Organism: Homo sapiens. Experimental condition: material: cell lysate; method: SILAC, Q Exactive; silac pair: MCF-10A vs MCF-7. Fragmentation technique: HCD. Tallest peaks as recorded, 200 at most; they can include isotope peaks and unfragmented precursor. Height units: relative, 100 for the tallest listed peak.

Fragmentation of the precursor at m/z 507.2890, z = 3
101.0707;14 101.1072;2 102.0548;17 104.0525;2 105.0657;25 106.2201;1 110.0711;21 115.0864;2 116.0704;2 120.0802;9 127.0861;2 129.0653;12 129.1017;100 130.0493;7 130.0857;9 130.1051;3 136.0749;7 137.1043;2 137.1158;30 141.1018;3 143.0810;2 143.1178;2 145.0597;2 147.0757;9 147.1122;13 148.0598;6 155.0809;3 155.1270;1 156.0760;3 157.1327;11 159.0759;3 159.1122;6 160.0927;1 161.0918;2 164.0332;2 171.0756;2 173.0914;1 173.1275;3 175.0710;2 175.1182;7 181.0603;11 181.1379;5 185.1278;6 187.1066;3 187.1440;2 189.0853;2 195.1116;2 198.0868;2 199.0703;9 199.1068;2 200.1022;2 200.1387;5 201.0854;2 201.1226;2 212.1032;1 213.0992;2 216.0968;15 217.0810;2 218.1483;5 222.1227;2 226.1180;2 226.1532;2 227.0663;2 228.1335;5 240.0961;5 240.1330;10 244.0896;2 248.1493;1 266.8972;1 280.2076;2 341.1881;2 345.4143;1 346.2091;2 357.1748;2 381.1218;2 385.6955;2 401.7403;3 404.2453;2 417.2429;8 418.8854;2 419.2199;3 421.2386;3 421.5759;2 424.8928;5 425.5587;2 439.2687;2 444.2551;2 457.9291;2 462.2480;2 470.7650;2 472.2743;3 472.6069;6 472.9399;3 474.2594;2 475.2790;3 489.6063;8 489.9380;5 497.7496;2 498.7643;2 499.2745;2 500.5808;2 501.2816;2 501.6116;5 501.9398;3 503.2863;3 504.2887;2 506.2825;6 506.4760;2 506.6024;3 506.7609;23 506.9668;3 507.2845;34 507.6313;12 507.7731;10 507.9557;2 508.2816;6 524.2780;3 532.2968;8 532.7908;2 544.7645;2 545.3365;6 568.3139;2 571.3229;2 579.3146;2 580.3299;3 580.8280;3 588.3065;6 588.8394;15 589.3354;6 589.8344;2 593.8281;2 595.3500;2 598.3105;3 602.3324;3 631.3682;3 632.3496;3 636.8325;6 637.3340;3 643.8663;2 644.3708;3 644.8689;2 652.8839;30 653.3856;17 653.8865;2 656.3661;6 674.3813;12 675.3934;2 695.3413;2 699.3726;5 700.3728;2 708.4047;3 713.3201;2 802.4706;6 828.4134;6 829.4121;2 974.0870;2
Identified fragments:
147.1122  y1
218.1483  y2
346.2091  y3
417.2429  y4
545.3365  y5
674.3813  y6
802.4706  y7
401.7403  y7++
475.2790  y8++
532.2968  y9++
588.8394  y10++
652.8839  y11++
216.0968  b2
571.3229  b5
129.1017  y1-H2O
130.0857  y1-NH3
200.1387  y2-H2O
201.1226  y2-NH3
656.3661  y6-H2O
580.3299  y10-NH3++
644.3708  y11-NH3++
708.4047  y12-NH3++
198.0868  b2-H2O
199.0703  b2-NH3
439.2687  b4-H2O
579.3146  b10-NH3++
501.2816  parent-H2O+++
501.6116  parent-NH3+++
101.0707  immonium Q
101.1072  immonium K
102.0548  immonium E
120.0802  immonium F
130.1051  y1-H2O M+1
580.8280  y10-NH3++ M+1
589.3354  y10++ M+1
589.8344  y10++ M+2
644.8689  y11-NH3++ M+1
653.3856  y11++ M+1
653.8865  y11++ M+2
Candidates: {"SQKLNFKEKAQAK": "99%"}
Modifications: none | Elemental formula: C67H114N20O20 | Calculated monoisotopic mass: 1518.8518 Da | Cleavages seen: 11 of 12 | Protein: Microtubule-associated protein 4 (MAP4, P27816) | Taxon: Homo sapiens